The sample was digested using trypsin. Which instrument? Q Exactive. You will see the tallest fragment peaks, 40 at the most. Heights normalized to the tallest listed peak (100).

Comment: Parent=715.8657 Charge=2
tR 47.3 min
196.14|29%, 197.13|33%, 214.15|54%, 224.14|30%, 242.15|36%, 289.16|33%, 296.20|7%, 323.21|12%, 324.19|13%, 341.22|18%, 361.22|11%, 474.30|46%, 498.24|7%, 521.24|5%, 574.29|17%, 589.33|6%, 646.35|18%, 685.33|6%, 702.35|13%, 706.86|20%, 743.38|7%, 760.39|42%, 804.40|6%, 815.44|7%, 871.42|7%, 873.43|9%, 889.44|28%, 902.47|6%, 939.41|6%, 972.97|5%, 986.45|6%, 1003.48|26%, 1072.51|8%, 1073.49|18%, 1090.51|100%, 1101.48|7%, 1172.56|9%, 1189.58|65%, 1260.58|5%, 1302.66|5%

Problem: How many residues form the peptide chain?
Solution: It has 13 residues.

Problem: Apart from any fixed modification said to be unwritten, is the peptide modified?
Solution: No, none.

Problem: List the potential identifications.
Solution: QLVSNENGDLVSR - confident

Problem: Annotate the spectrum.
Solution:
1090.51  y10
1189.58  y11
214.15  a2
474.30  y4
760.39  y7
242.15  b2
224.14  b2-H2O
889.44  y8
1003.48  y9
706.86  p-H2O++
341.22  b3
646.35  y6
1073.49  y10-NH3
324.19  b3-NH3
323.21  b3-H2O
361.22  y3
1172.56  y11-NH3
871.42  y8-H2O
939.41  b9-H2O
986.45  y9-NH3
589.33  y5
1302.66  y12

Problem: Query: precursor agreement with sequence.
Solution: Calc. m/z 715.8653, error +0.5 ppm.

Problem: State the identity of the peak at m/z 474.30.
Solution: m/z 474.30 is due to y4, that is, the last 4 residues (LVSR), charge 1+.

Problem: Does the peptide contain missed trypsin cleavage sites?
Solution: Missed cleavages: none.

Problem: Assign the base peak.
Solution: At m/z 1090.51 the ion is y10, which denotes the last 10 residues (SNENGDLVSR), charge 1+.